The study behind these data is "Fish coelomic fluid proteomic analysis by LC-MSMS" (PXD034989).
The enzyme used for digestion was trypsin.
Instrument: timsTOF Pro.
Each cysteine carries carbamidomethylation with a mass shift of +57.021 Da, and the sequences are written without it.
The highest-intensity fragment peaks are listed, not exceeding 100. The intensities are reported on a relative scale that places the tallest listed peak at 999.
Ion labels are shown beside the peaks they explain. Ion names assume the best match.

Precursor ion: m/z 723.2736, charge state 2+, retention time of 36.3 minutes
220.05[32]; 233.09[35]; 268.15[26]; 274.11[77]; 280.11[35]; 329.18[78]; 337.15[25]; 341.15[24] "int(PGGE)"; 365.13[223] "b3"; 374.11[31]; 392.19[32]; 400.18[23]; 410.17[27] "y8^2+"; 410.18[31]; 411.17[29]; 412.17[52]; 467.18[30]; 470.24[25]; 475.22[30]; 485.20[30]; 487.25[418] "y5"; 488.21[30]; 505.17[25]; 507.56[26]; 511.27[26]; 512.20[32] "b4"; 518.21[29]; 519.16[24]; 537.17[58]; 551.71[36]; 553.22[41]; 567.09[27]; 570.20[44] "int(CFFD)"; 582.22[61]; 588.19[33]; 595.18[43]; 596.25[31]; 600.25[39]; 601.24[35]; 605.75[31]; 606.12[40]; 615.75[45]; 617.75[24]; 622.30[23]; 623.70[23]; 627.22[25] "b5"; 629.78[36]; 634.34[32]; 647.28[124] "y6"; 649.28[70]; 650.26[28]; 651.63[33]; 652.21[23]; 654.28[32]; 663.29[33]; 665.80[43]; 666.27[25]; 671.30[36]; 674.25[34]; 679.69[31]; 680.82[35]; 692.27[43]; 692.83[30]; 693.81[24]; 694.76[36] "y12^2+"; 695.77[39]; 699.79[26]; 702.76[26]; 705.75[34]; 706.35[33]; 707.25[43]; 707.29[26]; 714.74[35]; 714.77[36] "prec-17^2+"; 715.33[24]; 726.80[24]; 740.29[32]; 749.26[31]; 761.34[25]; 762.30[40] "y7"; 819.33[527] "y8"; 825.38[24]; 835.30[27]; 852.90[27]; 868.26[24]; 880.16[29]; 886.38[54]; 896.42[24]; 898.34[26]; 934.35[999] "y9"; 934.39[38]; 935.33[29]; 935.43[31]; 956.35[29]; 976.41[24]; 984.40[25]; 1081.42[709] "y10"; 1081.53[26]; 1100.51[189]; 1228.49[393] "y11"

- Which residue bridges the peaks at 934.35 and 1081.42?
  The match is phenylalanine (F): gap 147.07, residue mass 147.07.

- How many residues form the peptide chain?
  13 residues long.

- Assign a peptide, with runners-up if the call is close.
  GCFFDGDCPGGEK [very strong]

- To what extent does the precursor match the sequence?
  The theoretical m/z is 723.2767, which gives an error of -4.2 ppm.

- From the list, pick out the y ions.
  y5, y6, y7, y8, y9, y10, y11 and y12.